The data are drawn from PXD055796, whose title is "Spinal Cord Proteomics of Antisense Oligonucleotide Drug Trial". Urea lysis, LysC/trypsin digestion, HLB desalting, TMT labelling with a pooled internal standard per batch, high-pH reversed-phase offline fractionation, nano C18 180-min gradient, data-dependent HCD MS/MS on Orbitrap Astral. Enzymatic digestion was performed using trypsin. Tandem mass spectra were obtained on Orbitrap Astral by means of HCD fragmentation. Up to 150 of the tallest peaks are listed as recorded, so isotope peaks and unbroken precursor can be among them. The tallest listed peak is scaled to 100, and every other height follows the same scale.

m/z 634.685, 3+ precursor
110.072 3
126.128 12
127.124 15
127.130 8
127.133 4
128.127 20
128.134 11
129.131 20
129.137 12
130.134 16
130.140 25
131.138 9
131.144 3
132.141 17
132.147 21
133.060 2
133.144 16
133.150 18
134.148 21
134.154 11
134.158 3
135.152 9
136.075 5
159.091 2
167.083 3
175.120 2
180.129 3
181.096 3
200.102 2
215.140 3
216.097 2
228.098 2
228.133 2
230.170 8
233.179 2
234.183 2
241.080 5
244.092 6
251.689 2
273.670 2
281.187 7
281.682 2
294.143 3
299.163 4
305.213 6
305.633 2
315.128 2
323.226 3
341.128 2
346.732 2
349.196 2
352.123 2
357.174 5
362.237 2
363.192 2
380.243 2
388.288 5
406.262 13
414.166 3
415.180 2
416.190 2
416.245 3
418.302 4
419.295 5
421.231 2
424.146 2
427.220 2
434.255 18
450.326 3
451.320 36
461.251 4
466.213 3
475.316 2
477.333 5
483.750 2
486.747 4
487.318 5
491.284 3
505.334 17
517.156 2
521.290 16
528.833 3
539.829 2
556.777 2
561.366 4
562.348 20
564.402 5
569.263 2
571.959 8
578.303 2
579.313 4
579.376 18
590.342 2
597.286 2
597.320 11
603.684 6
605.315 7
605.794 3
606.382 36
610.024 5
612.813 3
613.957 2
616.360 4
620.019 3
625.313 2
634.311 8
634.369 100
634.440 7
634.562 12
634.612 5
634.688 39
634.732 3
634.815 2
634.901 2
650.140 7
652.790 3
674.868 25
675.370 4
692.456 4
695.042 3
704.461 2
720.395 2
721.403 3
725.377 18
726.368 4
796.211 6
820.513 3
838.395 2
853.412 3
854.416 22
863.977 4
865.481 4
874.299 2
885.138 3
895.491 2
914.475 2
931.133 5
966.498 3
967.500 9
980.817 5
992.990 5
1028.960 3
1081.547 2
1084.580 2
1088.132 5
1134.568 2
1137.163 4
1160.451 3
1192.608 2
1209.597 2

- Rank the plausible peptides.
  [TMTpro]-EYQELNELQK[TMTpro]
Estimated confidence: 0.99
Not ruled out: none close

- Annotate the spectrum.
  126.128 reporter ion, 127.124 reporter ion, 127.130 reporter ion, 127.133 reporter ion, 128.127 reporter ion, 128.134 reporter ion, 129.131 reporter ion, 129.137 reporter ion, 130.134 reporter ion, 130.140 reporter ion, 131.138 reporter ion, 131.144 reporter ion, 132.141 reporter ion, 132.147 reporter ion, 133.144 reporter ion, 133.150 reporter ion, 134.148 reporter ion, 134.154 reporter ion, 134.158 reporter ion, 135.152 reporter ion, 136.075 imm(Y), 281.682 y2-NH3^2+, 305.213 tag ion, 346.732 y3^2+, 357.174 int ELN, 406.262 a1, 434.255 b1, 451.320 y1, 561.366 y2-H2O, 562.348 y2-NH3, 579.313 b2-H2O, 579.376 y2, 597.320 b2, 634.688 precursor^3+, 692.456 y3, 725.377 b3, 854.416 b4, 967.500 b5, 1081.547 b6

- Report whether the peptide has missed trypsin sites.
  None present.

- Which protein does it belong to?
  Protein mono-ADP-ribosyltransferase PARP14 (PARP14, Q460N5), residues 1471 to 1480.